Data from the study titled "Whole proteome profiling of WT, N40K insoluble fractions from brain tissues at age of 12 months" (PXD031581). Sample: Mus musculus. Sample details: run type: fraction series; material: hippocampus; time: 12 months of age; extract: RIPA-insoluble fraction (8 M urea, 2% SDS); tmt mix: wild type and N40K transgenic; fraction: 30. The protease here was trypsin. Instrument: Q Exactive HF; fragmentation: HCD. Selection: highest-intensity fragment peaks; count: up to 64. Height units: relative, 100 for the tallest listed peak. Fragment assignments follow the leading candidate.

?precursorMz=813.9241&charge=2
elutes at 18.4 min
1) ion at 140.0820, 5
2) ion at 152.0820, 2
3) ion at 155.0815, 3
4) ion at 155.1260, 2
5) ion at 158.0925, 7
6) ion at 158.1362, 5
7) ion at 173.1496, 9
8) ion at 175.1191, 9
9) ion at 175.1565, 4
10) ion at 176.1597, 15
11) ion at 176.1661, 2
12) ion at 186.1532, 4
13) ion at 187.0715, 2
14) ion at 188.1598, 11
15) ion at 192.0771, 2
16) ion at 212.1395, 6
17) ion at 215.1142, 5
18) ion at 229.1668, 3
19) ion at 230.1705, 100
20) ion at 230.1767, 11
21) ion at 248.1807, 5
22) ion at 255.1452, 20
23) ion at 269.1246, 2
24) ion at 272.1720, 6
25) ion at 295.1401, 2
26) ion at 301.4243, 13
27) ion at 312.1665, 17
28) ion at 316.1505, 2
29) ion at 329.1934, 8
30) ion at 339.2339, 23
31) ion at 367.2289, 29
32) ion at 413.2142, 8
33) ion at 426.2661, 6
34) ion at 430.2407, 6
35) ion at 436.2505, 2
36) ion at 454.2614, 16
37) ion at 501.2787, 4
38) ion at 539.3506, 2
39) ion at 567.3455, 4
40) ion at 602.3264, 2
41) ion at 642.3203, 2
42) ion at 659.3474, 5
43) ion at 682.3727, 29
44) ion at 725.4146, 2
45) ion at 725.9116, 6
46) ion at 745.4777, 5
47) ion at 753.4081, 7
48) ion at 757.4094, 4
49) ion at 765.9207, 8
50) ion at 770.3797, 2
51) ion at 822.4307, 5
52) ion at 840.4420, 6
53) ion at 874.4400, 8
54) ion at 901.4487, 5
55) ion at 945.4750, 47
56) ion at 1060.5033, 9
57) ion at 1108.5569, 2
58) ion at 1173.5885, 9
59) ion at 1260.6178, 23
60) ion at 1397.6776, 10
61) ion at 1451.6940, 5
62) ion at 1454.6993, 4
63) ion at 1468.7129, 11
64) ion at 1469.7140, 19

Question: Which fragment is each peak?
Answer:
mz,ion
175.1191,y1
272.1720,y2
329.1934,y3
430.2407,y4
501.2787,y5
602.3264,y6
659.3474,y7
874.4400,y9
945.4750,y10
1060.5033,y11
1173.5885,y12
1260.6178,y13
367.2289,b1
454.2614,b2
567.3455,b3
682.3727,b4
753.4081,b5
840.4420,b6
158.0925,y1-NH3
255.1452,y2-NH3
312.1665,y3-NH3
413.2142,y4-NH3
642.3203,y7-NH3
770.3797,y8-NH3
436.2505,b2-H2O
822.4307,b6-H2O
1108.5569,b9-H2O
339.2339,a1
426.2661,a2
539.3506,a3
725.4146,a5
155.0815,internal-GP
187.0715,internal-DA
316.1505,internal-SLD
230.1705,intact tag

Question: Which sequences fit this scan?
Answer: (+229.16)-HSLDASQGTATGPR [0.99]

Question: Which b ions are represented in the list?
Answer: b1, b2, b3, b4, b5 and b6.

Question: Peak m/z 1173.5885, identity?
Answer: m/z 1173.5885: y12, the last 12 residues (LDASQGTATGPR), charge 1+.